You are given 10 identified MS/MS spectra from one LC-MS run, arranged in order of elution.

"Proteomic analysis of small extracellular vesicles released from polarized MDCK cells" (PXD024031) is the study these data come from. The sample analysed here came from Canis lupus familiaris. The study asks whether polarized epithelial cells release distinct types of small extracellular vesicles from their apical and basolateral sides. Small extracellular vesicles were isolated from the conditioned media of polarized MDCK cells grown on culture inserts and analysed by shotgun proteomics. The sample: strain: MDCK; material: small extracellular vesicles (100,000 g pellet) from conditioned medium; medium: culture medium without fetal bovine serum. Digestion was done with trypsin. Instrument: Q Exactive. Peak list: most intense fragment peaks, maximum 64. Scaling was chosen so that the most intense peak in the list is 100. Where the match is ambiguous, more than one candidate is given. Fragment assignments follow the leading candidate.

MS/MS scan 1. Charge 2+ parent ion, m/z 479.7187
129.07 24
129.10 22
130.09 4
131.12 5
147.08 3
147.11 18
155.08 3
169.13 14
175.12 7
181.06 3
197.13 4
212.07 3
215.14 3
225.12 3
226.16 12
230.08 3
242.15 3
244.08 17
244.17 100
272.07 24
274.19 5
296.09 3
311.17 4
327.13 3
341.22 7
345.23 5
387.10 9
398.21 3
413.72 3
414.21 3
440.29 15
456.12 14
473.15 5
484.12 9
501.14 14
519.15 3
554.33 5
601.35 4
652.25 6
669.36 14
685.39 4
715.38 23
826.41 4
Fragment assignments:
- y1 +K, 147.11
- y2 +P, 244.17
- y4 +PV, 440.29
- y5 +N, 554.33
- y6 +D, 669.36
- b4, 519.15
- y1-H2O, 129.10
- y1-NH3, 130.09
- y2-H2O, 226.16
- b2-H2O, 272.07
- b3-H2O, 387.10
- b4-H2O, 501.14
- int. PV-CO, 169.13
- int. PV, 197.13
- int. DN, 230.08
- int. NPV, 311.17
- int. DNP, 327.13
Peptide call: EC(+57.02)DNPVPK, probability 0.99
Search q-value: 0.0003

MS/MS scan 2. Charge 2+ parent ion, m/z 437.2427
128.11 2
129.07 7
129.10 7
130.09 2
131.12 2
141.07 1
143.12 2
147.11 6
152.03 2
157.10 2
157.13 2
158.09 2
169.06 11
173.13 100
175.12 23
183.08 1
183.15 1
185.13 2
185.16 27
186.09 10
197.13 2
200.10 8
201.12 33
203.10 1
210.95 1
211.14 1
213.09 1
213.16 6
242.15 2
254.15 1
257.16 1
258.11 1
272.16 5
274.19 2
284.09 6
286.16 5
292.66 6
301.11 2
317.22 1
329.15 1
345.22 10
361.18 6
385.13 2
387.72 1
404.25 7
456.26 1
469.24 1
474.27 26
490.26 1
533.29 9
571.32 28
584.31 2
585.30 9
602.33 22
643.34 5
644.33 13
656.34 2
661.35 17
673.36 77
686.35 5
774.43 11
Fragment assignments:
- y1 +R, 175.12
- y2 +V, 274.19
- y3 +A, 345.22
- y4 +E, 474.27
- y5 +Q, 602.33
- y6 +A, 673.36
- b2 +SL, 201.12
- b3 +A, 272.16
- y1-NH3, 158.09
- y2-NH3, 257.16
- y5-NH3, 585.30
- y5-H2O 2+, 292.66
- y6-NH3, 656.34
- b3-H2O, 254.15
- a2, 173.13
- int. LA-CO, 157.13
- int. LA, 185.13
- int. AQ, 200.10
- int. QE, 258.11
- int. AQE, 329.15
Peptide call: SLAQEAVR, probability 0.99
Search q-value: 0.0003
Likely also present: GQDPLADR, charge 2, m/z 436.22; its peaks: b2 186.09, b3 301.11, y3 361.18, y5 571.32, y6 686.35

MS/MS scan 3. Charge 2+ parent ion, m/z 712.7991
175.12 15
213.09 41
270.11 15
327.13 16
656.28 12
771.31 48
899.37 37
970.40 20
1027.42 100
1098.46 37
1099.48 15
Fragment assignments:
- y1 +R, 175.12
- y6, 771.31
- y7 +Q, 899.37
- y8 +A, 970.40
- y9 +G, 1027.42
- y10 +A, 1098.46
- b4, 327.13
- int. PD, 213.09
- int. GPD, 270.11
Peptide call: GGPDAGAQC(+57.02)SDAYR, probability 0.90
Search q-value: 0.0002

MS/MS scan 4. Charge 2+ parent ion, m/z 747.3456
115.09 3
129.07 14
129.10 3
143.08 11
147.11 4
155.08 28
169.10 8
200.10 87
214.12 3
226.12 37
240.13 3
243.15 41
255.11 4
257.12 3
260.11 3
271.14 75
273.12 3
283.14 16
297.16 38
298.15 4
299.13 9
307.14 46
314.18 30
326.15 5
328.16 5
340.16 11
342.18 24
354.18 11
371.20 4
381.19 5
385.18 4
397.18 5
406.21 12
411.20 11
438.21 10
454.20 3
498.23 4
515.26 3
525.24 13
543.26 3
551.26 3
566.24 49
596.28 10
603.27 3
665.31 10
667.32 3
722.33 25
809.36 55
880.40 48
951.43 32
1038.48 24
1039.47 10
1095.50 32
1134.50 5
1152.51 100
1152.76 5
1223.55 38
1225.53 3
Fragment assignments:
- y1 +K, 147.11
- y2 +C(+57.02), 307.14
- y3 +V, 406.21
- y4 +C(+57.02), 566.24
- y5 +V, 665.31
- y6 +G, 722.33
- y7 +S, 809.36
- y8 +A, 880.40
- y9 +A, 951.43
- y10 +S, 1038.48
- y11 +G, 1095.50
- y12 +G, 1152.51
- y13 +A, 1223.55
- b2 +AG, 129.07
- b3 +A, 200.10
- b4 +A, 271.14
- b5 +A, 342.18
- b8 +GGS, 543.26
- y1-H2O, 129.10
- y12-H2O, 1134.50
- y13-H2O 2+, 603.27
- b6-H2O, 381.19
- b7-H2O, 438.21
- b8-H2O, 525.24
- b9-H2O, 596.28
- b10-H2O, 667.32
- a4, 243.15
- a5, 314.18
- a8, 515.26
- int. AA-CO, 115.09
- int. AA, 143.08
- int. AAA, 214.12
- int. AAGG, 257.12
- int. VC(+57.02), 260.11
- int. AGGS, 273.12
Peptide call: AGAAAGGSAASGVC(+57.02)VC(+57.02)K, probability 0.99
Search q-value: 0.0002
Protein: Insulin-like growth factor-binding protein 7 (IGFBP7, A0A8I3P1V2)
Species: Canis lupus

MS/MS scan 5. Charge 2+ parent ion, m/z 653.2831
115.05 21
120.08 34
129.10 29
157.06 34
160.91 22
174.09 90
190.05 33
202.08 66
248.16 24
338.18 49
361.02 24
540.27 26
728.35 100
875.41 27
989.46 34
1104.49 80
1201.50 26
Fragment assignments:
- y2 +TK, 248.16
- y4 +YE, 540.27
- y6 +ST, 728.35
- y7 +F, 875.41
- y9 +GG, 989.46
- y10 +D, 1104.49
- b2 +NS, 202.08
- y1-H2O, 129.10
- a2, 174.09
- int. GG, 115.05
- Imm-F, 120.08
Peptide call: NSDGGFSTYETK, probability 0.99
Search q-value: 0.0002

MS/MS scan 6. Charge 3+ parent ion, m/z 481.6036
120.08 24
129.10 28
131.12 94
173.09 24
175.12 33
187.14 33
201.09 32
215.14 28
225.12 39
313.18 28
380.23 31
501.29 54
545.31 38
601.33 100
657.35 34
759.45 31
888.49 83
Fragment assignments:
- y1 +R, 175.12
- y4 +KNQ, 545.31
- y6 +TL, 759.45
- y6 2+, 380.23
- y7 +E, 888.49
- y8 2+ +I, 501.29
- y10 2+ +AE, 601.33
- b3 +LQA, 313.18
- b2-NH3, 225.12
- int. AE-CO, 173.09
- int. TL-CO, 187.14
- int. AE, 201.09
- int. TL, 215.14
Peptide call: LQAEIETLKNQR, probability 0.99
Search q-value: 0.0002

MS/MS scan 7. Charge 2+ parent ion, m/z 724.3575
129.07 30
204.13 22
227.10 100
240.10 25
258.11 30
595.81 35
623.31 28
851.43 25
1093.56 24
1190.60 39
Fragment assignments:
- y2 +GK, 204.13
- y5 +QYQ, 623.31
- y7 +EV, 851.43
- y9 +EL, 1093.56
- y10 +P, 1190.60
- y10 2+, 595.81
- b2 +EQ, 258.11
- b2-H2O, 240.10
- int. PE, 227.10
Peptide call: EQPELEVQYQGK, probability 0.90
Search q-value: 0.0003

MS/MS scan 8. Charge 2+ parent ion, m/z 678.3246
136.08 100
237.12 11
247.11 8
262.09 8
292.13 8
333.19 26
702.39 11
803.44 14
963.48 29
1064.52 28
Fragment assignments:
- y2 +WK, 333.19
- y6, 702.39
- y7 +T, 803.44
- y8 +C(+57.02), 963.48
- y9 +T, 1064.52
- b3 +GAY, 292.13
- int. TC(+57.02), 262.09
- Imm-Y, 136.08
Peptide call: GAYTC(+57.02)TAQGIWK, probability 0.90
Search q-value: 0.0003

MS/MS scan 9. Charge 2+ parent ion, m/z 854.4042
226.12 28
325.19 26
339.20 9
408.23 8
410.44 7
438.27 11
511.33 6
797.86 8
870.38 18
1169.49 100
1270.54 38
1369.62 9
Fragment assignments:
- y7, 870.38
- y10 +PSD, 1169.49
- y11 +T, 1270.54
- y12 +V, 1369.62
- y14 2+ +PQ, 797.86
- b3 +LPQ, 339.20
- b4 +V, 438.27
- int. PQ, 226.12
- int. PQV, 325.19
Peptide call: LPQVTPSDSGEYVC(+57.02)R, probability 0.90
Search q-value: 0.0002

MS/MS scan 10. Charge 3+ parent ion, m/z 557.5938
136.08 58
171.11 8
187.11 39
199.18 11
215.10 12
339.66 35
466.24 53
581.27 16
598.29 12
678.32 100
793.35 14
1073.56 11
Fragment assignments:
- y3 +YQR, 466.24
- y4 +D, 581.27
- y5 +P, 678.32
- y5 2+, 339.66
- y6 +D, 793.35
- b6-H2O, 598.29
- int. VD-CO, 187.11
- int. VD, 215.10
- Imm-Y, 136.08
Peptide call: QALSTDYVDPDYQR, probability 0.90
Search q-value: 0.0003